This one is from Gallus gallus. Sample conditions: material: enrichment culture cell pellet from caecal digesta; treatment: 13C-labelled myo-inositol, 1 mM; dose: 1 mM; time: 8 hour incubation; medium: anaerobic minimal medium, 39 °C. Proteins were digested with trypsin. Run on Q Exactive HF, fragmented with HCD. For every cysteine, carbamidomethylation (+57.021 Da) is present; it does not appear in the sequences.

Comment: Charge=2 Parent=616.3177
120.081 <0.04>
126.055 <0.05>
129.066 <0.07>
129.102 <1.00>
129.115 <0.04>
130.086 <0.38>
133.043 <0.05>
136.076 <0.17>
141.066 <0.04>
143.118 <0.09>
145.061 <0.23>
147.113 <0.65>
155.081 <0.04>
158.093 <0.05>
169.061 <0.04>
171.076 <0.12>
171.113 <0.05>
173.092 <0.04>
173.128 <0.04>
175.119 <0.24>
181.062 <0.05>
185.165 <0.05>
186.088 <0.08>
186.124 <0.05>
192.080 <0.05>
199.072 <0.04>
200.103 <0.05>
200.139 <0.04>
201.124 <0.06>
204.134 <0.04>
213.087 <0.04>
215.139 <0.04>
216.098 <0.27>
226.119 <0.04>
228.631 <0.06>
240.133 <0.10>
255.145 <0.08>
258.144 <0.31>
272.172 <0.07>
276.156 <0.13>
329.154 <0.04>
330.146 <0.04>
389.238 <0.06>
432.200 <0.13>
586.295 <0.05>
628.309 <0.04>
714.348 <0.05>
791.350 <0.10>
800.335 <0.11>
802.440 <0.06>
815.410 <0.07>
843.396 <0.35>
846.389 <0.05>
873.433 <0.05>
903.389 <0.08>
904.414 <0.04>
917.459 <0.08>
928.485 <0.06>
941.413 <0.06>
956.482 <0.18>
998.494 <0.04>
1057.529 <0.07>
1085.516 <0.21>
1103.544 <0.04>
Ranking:
1. SGAVDRQELEK	99%
Mods: none
Formula: C50H86N16O20
Monoisotopic mass: 1230.6204 Da
Intensity explained: 61%
Bonds covered: 9 of 10
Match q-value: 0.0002
Neutral mass: 1230.621 Da
Order taken from the database: S1-G2
Annotated peaks:
ion	m/z
internal GA	129.066
y1-H2O	129.102
Imm-R	129.115
y1-NH3	130.086
internal AV-CO	143.118
b2	145.061
y1	147.113
internal AV	171.113
b3	216.098
y2-H2O	258.144
y2	276.156
y3	389.238
b6	586.295
b7	714.348
y6	802.440
b8	843.396
y7	917.459
a9	928.485
b9	956.482
a10	1057.529
b10	1085.516